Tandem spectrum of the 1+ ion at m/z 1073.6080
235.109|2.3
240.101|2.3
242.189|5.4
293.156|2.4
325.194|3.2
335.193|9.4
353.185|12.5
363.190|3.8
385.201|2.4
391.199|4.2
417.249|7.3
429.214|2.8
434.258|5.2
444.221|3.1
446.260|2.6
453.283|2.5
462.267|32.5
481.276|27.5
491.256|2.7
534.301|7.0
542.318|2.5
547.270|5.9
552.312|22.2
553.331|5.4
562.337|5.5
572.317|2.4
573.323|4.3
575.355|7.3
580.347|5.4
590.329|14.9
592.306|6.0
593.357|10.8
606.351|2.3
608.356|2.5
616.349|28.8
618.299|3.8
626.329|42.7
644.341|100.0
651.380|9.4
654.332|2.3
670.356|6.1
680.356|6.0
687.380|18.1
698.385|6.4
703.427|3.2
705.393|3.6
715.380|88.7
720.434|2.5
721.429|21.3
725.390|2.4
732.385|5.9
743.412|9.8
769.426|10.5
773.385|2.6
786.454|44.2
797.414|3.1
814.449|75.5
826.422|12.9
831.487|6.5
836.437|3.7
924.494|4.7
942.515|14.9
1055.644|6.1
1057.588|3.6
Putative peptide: (pyro)-QQLKYAVQI, 99%
Mods: cyclisation to pyroglutamate on the N-terminus
Precursor error: +8.4 ppm
Bond coverage: 7 of 8
Source protein: Tyrosine-protein kinase JAK1 (JAK1, P23458)
Measured neutral mass: 1072.601 Da
Stretches of unproven order: Q1-Q2
Annotated peaks: internal YA at 235.11; b2 at 240.10; internal LK at 242.19; a3 at 325.19; b3 at 353.19; a4 at 453.28; internal KYAV at 462.27; b4 at 481.28; a5 at 616.35; b5-H2O at 626.33; b5 at 644.34; a6 at 687.38; b6 at 715.38; y6 at 721.43; a7 at 786.45; b7-NH3 at 797.41; b7 at 814.45; b8-H2O at 924.49; b8 at 942.52

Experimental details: Organism: Homo sapiens. Sample conditions: material: pancreatic islets; clinical group: non-diabetic donor; treatment: none (untreated); extract: HLA class I-bound peptides (W6/32 immunoprecipitation). Undigested sample; no protease applied. The instrument used was timsTOF SCP.